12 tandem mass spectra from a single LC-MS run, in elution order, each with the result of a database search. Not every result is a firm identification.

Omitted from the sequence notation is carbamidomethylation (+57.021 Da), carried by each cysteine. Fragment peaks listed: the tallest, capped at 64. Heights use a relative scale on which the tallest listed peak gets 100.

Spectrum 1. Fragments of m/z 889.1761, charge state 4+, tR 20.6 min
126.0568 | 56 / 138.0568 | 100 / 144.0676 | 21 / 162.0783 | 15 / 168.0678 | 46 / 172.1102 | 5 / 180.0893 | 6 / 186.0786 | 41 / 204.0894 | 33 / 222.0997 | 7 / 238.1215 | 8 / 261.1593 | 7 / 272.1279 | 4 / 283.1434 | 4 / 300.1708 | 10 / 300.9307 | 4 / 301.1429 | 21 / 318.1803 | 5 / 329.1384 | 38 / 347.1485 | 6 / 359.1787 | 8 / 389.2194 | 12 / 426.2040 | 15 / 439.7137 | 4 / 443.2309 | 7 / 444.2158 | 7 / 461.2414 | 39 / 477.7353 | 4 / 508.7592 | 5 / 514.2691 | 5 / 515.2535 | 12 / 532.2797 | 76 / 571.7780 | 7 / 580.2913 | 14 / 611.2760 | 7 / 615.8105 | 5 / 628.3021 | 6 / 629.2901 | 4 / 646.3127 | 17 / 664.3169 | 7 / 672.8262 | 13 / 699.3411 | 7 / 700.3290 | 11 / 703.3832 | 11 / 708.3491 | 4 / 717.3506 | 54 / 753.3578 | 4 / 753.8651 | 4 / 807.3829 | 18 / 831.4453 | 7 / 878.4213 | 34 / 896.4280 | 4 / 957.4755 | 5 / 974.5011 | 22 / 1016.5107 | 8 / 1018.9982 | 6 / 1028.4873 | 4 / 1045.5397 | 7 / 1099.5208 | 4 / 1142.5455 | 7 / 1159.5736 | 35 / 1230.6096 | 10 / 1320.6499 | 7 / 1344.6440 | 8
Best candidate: none found
Measured neutral mass: 3552.675 Da

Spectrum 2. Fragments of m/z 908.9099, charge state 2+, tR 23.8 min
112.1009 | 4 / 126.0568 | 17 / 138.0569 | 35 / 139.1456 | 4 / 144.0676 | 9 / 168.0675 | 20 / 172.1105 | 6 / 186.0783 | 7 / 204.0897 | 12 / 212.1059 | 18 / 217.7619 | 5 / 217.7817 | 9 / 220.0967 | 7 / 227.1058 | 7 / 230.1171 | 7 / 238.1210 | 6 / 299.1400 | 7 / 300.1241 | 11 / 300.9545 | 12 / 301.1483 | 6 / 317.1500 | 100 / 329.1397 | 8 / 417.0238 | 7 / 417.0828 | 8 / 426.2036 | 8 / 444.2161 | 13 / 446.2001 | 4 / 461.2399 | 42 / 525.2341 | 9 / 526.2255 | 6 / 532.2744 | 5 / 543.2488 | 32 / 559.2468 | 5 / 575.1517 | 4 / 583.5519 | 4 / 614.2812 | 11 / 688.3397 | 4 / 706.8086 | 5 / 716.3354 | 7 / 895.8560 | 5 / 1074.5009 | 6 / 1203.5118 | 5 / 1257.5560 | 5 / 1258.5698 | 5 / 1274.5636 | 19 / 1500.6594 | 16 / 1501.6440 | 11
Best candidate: AETQESGKENEAPEPNS, probability 0.90
Protein: Septum formation initiator family protein (RAK27_04205, A0AAW9JRC5) | Measured neutral mass: 1815.805 Da | Residues the ladder does not order: A1-E5, S6-E11, N16-S17
Peak assignments:
mz,ion
317.1500,y3+
543.2488,y5+
1274.5636,b12+
212.1059,int. PN
1500.6594,b14+
300.1241,y3-NH3+
614.2812,y6+
525.2341,y5-H2O+
299.1400,y3-H2O+
230.1171,int. TQ
227.1058,int. PE
220.0967,y2+
526.2255,y5-NH3+
1203.5118,b11+
559.2468,b5+
1258.5698,y12+
1257.5560,b12-NH3+
446.2001,y4+

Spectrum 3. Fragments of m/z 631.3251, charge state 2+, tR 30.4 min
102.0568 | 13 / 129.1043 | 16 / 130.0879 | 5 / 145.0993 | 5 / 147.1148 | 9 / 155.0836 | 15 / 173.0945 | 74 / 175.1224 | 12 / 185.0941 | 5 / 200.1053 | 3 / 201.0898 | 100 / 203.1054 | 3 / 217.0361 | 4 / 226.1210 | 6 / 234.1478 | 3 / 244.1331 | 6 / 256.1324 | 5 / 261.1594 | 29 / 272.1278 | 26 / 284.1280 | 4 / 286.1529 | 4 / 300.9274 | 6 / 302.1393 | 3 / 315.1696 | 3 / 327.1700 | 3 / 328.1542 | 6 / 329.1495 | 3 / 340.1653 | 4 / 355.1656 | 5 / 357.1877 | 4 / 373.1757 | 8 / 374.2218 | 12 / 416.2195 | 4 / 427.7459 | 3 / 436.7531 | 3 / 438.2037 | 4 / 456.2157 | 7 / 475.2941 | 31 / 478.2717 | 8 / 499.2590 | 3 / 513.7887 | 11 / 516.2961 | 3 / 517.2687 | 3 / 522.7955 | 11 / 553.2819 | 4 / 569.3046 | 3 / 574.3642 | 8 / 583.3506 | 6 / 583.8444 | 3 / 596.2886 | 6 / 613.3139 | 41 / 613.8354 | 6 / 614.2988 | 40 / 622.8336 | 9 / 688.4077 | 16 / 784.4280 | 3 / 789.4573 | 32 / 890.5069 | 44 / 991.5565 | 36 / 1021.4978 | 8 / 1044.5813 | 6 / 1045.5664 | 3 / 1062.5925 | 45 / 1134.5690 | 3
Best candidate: no reliable match
Measured neutral mass: 1260.636 Da

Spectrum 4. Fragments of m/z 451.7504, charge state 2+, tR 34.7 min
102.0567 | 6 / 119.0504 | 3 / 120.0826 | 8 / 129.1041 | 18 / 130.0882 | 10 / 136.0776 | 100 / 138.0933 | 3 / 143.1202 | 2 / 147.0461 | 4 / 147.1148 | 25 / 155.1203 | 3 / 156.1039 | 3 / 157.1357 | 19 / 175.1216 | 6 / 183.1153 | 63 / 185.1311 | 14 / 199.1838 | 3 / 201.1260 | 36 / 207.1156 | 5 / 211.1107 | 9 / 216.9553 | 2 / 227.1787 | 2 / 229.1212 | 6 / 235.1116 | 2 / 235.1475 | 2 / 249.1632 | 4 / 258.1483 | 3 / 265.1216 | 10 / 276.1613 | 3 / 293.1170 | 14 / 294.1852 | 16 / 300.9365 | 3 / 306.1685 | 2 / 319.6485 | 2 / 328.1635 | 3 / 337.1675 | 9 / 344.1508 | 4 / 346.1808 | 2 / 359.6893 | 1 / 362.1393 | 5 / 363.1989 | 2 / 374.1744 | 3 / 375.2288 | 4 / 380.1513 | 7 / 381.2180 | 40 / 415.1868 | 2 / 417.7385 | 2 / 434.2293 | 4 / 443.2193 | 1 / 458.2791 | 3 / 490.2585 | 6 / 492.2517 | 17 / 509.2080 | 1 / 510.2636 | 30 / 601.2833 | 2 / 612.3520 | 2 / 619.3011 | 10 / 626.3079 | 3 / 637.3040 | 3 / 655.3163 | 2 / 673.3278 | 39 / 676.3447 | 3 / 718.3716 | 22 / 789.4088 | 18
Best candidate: LAVEDVEK, probability 0.98
Protein: DUF1269 domain-containing protein (RAK27_15400, A0AAW9K2E5) | Measured neutral mass: 901.486 Da | Residues the ladder does not order: none
Peak assignments:
mz,ion
510.2636,b5-H2O+
147.1148,y1+
718.3716,y6+
157.1357,a2+
789.4088,y7+
129.1041,y1-H2O+
185.1311,b2+
130.0882,y1-NH3+
619.3011,y5+
102.0567,immonium E
490.2585,y4+
344.1508,int. VED
375.2288,y3+
276.1613,y2+
258.1483,y2-H2O+
415.1868,int. AVED
443.2193,int. VEDV
359.6893,y6++

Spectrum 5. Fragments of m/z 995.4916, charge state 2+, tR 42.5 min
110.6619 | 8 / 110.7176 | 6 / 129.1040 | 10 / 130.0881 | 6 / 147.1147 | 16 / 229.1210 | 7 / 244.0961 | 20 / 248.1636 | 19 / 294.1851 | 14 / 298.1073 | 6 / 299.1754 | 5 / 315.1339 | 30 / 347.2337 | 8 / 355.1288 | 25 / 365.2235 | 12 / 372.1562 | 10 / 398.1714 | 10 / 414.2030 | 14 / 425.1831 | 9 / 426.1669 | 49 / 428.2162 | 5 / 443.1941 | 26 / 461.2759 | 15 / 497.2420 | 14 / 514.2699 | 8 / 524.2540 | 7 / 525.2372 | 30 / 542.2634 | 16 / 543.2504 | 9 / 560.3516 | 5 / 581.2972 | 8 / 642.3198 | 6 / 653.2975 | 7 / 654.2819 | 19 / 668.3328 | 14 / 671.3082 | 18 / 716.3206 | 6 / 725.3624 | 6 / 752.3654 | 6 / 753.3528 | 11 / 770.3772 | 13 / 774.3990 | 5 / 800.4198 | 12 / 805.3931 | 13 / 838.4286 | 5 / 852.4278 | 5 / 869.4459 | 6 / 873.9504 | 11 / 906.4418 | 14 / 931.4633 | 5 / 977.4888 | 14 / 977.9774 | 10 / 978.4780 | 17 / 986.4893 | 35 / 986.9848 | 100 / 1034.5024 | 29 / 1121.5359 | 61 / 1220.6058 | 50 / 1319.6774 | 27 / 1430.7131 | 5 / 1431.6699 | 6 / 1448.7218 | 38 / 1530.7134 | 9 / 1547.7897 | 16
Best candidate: QDAGAVEVVSGATHSSEAFK, probability 0.99
Protein: Extracellular electron transfer flavoprotein PplA (pplA, A0AAW9K6Z1) | Measured neutral mass: 1988.969 Da | Residues the ladder does not order: S16-E17
Peak assignments:
mz,ion
986.9848,precursor-NH3++
1121.5359,y11+
1220.6058,y12+
426.1669,b5-NH3+
1448.7218,y14+
986.4893,precursor-H2O++
525.2372,b6-NH3+
315.1339,b3+
1034.5024,y10+
1319.6774,y13+
443.1941,b5+
355.1288,b4-NH3+
244.0961,b2+
654.2819,b7-NH3+
671.3082,b7+
542.2634,b6+
1547.7897,y15+
147.1147,y1+
977.4888,y9+
668.3328,y6+
906.4418,y8+
294.1851,y2+
770.3772,b8+
805.3931,y7+
365.2235,y3+
873.9504,y18++
753.3528,b8-NH3+
129.1040,y1-H2O+
372.1562,b4+
425.1831,b5-H2O+
514.2699,a6+
581.2972,y5+
653.2975,b7-H2O+
229.1210,int. VE
524.2540,b6-H2O+
869.4459,b9+
130.0881,y1-NH3+
752.3654,b8-H2O+
298.1073,b3-NH3+
1430.7131,y14-H2O+
774.3990,y15++
299.1754,int. AGAV
838.4286,y17++
931.4633,y19++
852.4278,b9-NH3+

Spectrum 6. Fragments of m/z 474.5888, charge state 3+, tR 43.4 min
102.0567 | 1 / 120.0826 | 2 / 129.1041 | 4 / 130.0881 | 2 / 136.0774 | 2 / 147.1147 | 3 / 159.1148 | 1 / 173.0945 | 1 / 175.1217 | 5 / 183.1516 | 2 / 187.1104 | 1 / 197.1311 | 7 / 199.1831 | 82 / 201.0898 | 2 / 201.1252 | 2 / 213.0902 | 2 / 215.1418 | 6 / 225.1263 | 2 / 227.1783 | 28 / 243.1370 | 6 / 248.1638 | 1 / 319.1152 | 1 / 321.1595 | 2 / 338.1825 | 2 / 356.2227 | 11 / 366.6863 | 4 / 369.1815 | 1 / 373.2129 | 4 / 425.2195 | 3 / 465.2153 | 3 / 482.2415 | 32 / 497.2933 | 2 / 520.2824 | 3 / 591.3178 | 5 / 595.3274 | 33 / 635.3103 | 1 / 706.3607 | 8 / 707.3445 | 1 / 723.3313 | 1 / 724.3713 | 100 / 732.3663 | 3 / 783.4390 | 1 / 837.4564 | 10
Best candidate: KYIADVPDFPEK, probability 0.90
Protein: Adenine phosphoribosyltransferase (apt, A0AAW9JNY2) | Measured neutral mass: 1420.745 Da | Residues the ladder does not order: K1-D5, P10-E11
Peak assignments:
mz,ion
591.3178,b5+
373.2129,y3+
366.6863,y6++
129.1041,y1-H2O+
147.1147,y1+
732.3663,y6+
520.2824,y4+
120.0826,immonium F
130.0881,y1-NH3+
136.0774,immonium Y
635.3103,y5+
102.0567,immonium E
187.1104,y3++

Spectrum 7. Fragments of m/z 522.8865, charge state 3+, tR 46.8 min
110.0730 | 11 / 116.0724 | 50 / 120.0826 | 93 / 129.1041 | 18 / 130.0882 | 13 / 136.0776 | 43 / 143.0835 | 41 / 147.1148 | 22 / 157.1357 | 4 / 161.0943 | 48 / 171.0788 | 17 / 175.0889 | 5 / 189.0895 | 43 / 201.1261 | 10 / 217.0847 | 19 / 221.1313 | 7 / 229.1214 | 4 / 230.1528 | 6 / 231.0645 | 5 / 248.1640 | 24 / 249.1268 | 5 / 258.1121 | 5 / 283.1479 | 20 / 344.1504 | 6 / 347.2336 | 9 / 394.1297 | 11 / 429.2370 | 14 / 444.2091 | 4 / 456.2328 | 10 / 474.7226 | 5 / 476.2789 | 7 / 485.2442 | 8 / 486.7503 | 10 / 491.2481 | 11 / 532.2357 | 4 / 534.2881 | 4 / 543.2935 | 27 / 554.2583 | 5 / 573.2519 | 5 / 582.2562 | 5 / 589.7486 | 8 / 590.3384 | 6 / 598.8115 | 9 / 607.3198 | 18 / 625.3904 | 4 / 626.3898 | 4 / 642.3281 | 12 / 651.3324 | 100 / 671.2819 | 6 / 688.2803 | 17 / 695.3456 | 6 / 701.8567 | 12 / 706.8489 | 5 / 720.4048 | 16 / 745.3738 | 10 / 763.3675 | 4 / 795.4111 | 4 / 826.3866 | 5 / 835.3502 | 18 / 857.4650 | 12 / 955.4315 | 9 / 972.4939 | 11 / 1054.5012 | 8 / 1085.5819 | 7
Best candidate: no reliable match
Measured neutral mass: 1565.638 Da

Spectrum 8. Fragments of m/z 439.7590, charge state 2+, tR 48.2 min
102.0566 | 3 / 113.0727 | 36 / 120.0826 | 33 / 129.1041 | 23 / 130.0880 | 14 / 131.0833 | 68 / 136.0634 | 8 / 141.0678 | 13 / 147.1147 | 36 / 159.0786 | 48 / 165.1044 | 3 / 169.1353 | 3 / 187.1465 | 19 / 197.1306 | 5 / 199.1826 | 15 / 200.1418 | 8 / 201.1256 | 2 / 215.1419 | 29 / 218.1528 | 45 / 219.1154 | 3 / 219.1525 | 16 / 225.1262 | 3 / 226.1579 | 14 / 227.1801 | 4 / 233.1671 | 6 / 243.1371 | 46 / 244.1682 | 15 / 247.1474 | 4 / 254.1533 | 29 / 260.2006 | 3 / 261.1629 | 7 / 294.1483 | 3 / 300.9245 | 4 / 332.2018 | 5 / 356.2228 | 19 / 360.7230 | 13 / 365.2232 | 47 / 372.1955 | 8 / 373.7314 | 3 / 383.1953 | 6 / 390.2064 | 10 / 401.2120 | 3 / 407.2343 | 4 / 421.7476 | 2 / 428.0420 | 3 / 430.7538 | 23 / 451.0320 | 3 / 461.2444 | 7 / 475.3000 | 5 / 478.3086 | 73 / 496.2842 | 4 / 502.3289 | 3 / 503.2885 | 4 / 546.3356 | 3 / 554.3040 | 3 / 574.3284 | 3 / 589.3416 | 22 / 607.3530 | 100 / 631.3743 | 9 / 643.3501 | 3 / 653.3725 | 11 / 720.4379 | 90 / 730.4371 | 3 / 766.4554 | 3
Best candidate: GTLELFAK, probability 0.98
Protein: Phenylalanine--tRNA ligase alpha subunit (pheS, A0AAW9K7Y8) | Measured neutral mass: 877.503 Da | Residues the ladder does not order: G1-T2
Peak assignments:
mz,ion
607.3530,y5+
720.4379,y6+
478.3086,y4+
131.0833,a2+
159.0786,b2+
365.2232,y3+
243.1371,int. LE
218.1528,y2+
147.1147,y1+
120.0826,immonium F
254.1533,b3-H2O+
215.1419,int. TL
430.7538,precursor-H2O++
129.1041,y1-H2O+
589.3416,y5-H2O+
356.2228,int. LEL
187.1465,int. TL-CO
244.1682,a3+
130.0880,y1-NH3+
141.0678,b2-H2O+
360.7230,y6++
390.2064,int. ELF
372.1955,int. ELF-H2O
200.1418,y2-H2O+
261.1629,int. LF
461.2444,int. ELFA
383.1953,b4-H2O+
233.1671,int. LF-CO
332.2018,int. LFA
197.1306,int. TL-H2O
496.2842,b5-H2O+
401.2120,b4+
225.1262,int. LE-H2O
643.3501,b6-H2O+
102.0566,immonium E
219.1154,int. FA
201.1256,y2-NH3+

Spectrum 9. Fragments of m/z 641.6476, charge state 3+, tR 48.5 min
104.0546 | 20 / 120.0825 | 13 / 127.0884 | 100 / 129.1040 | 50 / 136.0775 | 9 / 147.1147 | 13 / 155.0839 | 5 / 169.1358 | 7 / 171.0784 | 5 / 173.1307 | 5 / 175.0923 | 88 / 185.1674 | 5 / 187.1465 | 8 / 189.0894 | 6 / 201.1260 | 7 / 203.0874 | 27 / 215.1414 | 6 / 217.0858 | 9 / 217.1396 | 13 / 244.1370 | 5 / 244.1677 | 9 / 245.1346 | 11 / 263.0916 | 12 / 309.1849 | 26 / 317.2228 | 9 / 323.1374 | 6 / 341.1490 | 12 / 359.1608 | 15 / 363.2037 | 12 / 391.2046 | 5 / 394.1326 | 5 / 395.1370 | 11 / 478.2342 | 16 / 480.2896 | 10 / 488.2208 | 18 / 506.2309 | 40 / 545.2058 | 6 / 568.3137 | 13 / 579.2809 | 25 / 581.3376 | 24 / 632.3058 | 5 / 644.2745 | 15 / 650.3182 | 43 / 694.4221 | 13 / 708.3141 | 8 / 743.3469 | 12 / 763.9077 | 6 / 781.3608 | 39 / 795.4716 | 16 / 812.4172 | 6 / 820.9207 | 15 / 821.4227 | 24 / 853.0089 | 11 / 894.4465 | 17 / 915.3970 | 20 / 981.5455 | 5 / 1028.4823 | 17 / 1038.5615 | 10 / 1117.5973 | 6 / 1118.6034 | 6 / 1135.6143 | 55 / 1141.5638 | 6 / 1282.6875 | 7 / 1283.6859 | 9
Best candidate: unidentified
Measured neutral mass: 1921.921 Da

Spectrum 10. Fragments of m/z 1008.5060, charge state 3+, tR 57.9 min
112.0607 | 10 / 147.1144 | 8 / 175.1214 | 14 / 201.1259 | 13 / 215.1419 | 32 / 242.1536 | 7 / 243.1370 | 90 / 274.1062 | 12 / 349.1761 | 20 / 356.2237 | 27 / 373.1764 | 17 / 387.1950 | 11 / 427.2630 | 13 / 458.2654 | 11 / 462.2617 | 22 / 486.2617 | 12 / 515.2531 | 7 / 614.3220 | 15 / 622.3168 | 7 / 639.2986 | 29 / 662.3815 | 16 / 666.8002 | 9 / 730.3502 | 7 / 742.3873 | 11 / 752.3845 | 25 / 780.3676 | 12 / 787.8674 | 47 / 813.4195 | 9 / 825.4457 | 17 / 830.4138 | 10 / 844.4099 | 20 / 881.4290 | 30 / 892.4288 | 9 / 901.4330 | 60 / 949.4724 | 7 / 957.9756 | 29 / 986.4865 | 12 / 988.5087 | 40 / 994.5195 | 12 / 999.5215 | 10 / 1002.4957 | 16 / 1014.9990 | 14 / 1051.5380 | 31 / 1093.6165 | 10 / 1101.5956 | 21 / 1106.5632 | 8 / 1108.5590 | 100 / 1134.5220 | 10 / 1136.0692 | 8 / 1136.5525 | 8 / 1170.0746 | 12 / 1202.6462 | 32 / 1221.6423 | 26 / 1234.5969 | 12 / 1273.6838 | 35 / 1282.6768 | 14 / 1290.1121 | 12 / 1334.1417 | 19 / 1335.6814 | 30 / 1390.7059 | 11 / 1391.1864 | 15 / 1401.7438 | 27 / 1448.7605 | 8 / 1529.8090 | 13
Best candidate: no confident match
Measured neutral mass: 3022.496 Da

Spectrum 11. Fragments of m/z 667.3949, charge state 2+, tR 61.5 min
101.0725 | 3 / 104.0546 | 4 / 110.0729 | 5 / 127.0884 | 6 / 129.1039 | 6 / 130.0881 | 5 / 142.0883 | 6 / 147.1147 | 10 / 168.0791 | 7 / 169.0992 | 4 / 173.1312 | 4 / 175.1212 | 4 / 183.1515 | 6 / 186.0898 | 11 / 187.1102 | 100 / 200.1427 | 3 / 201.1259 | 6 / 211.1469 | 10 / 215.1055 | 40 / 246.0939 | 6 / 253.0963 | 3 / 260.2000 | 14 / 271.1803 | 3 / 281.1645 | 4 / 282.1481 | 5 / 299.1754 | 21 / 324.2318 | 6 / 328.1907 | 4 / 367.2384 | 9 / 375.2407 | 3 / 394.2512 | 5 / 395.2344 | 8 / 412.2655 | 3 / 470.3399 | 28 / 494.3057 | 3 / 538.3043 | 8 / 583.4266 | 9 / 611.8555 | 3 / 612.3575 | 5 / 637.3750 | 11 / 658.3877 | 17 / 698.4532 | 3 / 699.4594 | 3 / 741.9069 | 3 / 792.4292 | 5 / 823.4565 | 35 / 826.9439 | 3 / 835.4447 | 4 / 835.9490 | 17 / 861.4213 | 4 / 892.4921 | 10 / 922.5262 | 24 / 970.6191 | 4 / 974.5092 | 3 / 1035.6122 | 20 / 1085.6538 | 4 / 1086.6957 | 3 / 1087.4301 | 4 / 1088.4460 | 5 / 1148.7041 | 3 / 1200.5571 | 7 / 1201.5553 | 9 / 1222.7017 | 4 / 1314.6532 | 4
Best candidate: QGIIVWVYSLR, probability 0.99
Protein: UPF0298 protein RAK27_16820 (RAK27_16820, A0AAW9KDV8) | Measured neutral mass: 1332.775 Da | Residues the ladder does not order: Q1-G2, S9-L10
Peak assignments:
mz,ion
823.4565,y6+
922.5262,y7+
299.1754,b3+
1035.6122,y8+
658.3877,precursor-H2O++
637.3750,y5+
186.0898,b2+
395.2344,b4-NH3+
538.3043,y4+
168.0791,b2-H2O+
394.2512,b4-H2O+
282.1481,b3-NH3+
175.1212,y1+
281.1645,b3-H2O+
1148.7041,y9+
101.0725,a1+
375.2407,y3+
494.3057,b5-NH3+
271.1803,a3+
412.2655,b4+
Apparently also in the isolation window: DVISTMQHDTGIDIPLLK, 3+, precursor 666.03. Ions: y1+ 147.1147, b2+ 215.1055, y2+ 260.2000, b3+ 328.1907, y4+ 470.3399, y5+ 583.4266, y6+ 698.4532

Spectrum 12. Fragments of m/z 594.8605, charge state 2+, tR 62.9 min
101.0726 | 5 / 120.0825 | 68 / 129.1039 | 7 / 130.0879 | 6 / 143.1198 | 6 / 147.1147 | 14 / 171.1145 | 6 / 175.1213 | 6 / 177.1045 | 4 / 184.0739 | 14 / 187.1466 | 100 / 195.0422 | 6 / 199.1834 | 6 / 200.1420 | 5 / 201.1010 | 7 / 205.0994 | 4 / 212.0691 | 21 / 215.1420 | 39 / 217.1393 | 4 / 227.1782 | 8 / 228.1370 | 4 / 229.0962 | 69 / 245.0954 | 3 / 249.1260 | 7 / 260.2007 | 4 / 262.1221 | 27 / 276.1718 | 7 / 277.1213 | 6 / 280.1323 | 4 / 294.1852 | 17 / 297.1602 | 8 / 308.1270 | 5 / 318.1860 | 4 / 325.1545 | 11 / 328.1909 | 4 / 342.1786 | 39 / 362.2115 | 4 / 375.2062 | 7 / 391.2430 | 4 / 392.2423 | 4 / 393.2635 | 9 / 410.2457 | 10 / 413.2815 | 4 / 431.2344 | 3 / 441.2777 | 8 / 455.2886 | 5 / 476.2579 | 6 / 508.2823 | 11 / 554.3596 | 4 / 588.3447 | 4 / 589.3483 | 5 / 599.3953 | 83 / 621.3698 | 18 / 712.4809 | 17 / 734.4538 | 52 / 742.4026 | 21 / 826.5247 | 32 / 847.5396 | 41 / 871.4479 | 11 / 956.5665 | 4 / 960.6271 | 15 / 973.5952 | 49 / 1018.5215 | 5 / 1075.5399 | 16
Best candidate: NNLILLDVFK, probability 0.99
Protein: ATP-dependent helicase/nuclease subunit A (addA, A0AAW9JRN0) | Measured neutral mass: 1187.706 Da | Residues the ladder does not order: D7-V8
Peak assignments:
mz,ion
229.0962,b2+
120.0825,immonium F
734.4538,y6+
847.5396,y7+
342.1786,b3+
212.0691,b2-NH3+
621.3698,y5+
294.1852,y2+
960.6271,y8+
147.1147,y1+
325.1545,b3-NH3+
508.2823,y4+
441.2777,int. LLDV
129.1039,y1-H2O+
201.1010,a2+
276.1718,y2-H2O+
130.0879,y1-NH3+
455.2886,int. ILLD
328.1909,int. LDV
Apparently also in the isolation window: LGFEFGFMIK, 2+, precursor 594.82. Ions: b2+ 171.1145, y2+ 260.2007, b3+ 318.1860, y3+ 391.2430, y6+ 742.4026, y7+ 871.4479, y8+ 1018.5215, y9+ 1075.5399

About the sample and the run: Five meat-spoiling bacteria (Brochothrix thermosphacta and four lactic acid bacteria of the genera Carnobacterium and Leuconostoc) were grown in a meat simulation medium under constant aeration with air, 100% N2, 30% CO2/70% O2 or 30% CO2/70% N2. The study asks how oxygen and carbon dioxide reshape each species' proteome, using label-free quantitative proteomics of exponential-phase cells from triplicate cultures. Digestion of the proteins employed trypsin. How were the spectra acquired? On Q Exactive HF-X, using HCD.